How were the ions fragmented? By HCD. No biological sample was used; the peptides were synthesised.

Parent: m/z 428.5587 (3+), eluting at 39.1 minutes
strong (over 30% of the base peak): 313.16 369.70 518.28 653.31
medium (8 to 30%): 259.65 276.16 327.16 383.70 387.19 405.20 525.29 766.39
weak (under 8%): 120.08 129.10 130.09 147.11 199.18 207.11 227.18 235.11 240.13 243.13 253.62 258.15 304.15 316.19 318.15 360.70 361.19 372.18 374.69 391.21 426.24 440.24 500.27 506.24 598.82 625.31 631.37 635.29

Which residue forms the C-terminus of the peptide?
Lysine, i.e. K.

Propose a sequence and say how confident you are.
SFRDFLLEEK, 0.99

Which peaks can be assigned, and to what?
147.11 y1; 276.16 y2; 405.20 y3; 518.28 y4; 259.65 y4^2; 631.37 y5; 316.19 y5^2; 525.29 y8^2; 598.82 y9^2; 235.11 b2; 391.21 b3; 506.24 b4; 253.62 b4^2; 653.31 b5; 327.16 b5^2; 766.39 b6; 383.70 b6^2; 440.24 b7^2; 129.10 y1-H2O; 130.09 y1-NH3; 258.15 y2-H2O; 387.19 y3-H2O; 500.27 y4-H2O; 635.29 b5-H2O; 318.15 b5-H2O^2; 374.69 b6-H2O^2; 207.11 a2; 625.31 a5; 199.18 LL-CO internal; 227.18 LL internal; 243.13 LE internal; 372.18 LEE internal; 120.08 immonium F

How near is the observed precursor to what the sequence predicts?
-1.2 ppm, based on a calculated m/z of 428.5592.

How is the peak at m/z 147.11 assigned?
What appears at m/z 147.11 is y1, namely the last residue (K), charge 1+.

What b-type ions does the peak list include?
b2, b3, b4, b5, b6 and b7.

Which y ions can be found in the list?
y1, y2, y3, y4, y5, y8 and y9.